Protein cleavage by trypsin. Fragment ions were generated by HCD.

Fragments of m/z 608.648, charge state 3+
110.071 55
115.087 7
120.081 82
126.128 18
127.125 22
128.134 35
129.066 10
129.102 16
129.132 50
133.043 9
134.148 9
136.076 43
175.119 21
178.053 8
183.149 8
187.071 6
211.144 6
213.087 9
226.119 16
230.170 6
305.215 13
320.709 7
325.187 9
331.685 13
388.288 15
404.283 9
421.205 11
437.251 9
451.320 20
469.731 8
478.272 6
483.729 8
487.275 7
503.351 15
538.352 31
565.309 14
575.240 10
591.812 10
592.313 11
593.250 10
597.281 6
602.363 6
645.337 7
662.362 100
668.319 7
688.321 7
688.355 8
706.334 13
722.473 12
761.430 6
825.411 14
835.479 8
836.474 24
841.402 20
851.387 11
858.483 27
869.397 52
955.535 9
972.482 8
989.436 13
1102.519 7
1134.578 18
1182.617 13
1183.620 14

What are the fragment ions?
[(120.081, "F immonium"), (133.043, "C(cam) immonium"), (136.076, "Y immonium"), (175.119, "y1"), (226.119, "internal PQ"), (325.187, "internal VPQ"), (331.685, "y5^2+"), (437.251, "y3"), (478.272, "y8^2+"), (483.729, "b7^2+"), (565.309, "y4"), (575.240, "b4-18"), (593.250, "b4"), (645.337, "y5-17"), (662.362, "y5"), (688.321, "b5-18"), (706.334, "b5"), (761.430, "y6"), (825.411, "b13^2+"), (841.402, "a6"), (851.387, "b6-18"), (858.483, "y7"), (869.397, "b6"), (955.535, "y8")]

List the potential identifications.
EC[Carbamidomethyl]FRLYPPVPQVYR
Match probability: 99%

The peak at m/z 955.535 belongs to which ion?
The ion y8 gives the peak at m/z 955.535; it corresponds to the last 8 residues (PPVPQVYR), charge 1+.

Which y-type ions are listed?
y1, y3, y4, y5, y6, y7 and y8.

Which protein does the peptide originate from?
Cytochrome P450 4B1 (Cyp4b1, Q64462, Mus musculus), residues 372 to 385.

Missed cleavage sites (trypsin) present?
The chain stayed uncut after R4, which makes 1.